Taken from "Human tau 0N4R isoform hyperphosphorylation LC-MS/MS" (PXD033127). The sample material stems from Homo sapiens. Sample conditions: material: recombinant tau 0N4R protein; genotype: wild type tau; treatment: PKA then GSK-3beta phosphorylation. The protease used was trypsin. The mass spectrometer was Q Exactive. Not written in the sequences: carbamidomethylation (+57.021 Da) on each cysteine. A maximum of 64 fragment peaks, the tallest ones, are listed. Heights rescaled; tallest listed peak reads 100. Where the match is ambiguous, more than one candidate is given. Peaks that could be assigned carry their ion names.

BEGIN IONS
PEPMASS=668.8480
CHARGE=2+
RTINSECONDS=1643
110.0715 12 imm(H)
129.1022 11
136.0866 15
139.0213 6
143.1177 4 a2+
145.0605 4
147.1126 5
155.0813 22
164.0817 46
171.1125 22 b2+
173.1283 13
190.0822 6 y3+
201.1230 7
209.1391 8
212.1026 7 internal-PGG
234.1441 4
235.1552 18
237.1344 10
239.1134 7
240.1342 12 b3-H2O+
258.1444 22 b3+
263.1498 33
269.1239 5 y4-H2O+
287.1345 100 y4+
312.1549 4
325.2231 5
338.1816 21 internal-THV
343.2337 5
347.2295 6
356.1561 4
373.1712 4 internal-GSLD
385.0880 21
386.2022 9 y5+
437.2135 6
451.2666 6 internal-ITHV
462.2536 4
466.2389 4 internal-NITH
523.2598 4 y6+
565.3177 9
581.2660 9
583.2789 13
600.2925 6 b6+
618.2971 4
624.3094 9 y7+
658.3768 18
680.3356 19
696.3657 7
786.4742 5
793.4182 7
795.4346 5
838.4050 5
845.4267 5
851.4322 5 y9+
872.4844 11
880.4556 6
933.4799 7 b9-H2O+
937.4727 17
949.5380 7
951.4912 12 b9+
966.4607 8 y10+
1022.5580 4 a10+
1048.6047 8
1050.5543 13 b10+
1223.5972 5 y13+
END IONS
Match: IGSLDNITHVPGGG
Probability correct: 99%
Mods: none; Calculated mass: 1335.6783 Da; Share of listed intensity explained: 42%; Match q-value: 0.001; Protein: Microtubule-associated protein tau (MAPT, P10636); Protein positions: 671-684; Protein's organism: Homo sapiens; Observed mass: 1335.681 Da; Residues the ladder does not order: none